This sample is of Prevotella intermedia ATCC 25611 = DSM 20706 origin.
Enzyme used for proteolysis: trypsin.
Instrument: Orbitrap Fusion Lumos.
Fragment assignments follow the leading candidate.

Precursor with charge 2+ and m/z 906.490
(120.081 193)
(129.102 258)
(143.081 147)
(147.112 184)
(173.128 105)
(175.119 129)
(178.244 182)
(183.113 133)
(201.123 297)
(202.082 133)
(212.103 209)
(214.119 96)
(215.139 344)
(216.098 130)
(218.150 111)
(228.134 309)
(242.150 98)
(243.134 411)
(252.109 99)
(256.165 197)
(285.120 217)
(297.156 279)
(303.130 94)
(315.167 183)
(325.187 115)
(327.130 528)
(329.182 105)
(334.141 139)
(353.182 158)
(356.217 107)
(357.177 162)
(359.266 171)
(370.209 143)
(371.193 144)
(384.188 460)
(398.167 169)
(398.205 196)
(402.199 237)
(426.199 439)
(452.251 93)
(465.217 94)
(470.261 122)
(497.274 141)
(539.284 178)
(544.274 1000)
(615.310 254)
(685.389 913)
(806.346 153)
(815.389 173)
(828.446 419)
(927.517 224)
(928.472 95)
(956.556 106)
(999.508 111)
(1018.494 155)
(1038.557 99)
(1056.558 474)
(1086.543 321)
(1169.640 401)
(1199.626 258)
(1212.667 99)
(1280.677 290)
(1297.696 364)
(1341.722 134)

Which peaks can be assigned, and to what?
m/z 147.112: y1 +K
m/z 359.266: y3 +VI
m/z 685.389: y6 +PND
m/z 828.446: y7 +E(me)
m/z 927.517: y8 +V
m/z 1056.558: y9 +E
m/z 1169.640: y10 +L
m/z 1297.696: y11 +Q
m/z 201.123: b2 +VT
m/z 315.167: b3 +N
m/z 402.199: b4 +S
m/z 129.102: y1-H2O
m/z 1038.557: y9-H2O
m/z 1280.677: y11-NH3
m/z 183.113: b2-H2O
m/z 297.156: b3-H2O
m/z 384.188: b4-H2O
m/z 497.274: b5-H2O
m/z 173.128: a2
m/z 285.120: internal-TNS-H2O
m/z 303.130: internal-TNS
m/z 327.130: internal-PND
m/z 329.182: internal-SIQ
m/z 353.182: internal-QLE-H2O
m/z 371.193: internal-QLE
m/z 426.199: internal-PNDV
m/z 470.261: internal-QLEV
m/z 539.284: internal-PNDVI

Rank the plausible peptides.
VTNSIQLEVE(me)PNDVIK
Confidence: 90%

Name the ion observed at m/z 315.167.
The ion b3 accounts for m/z 315.167: the first 3 residues (VTN), charge 1+.

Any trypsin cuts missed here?
No missed sites.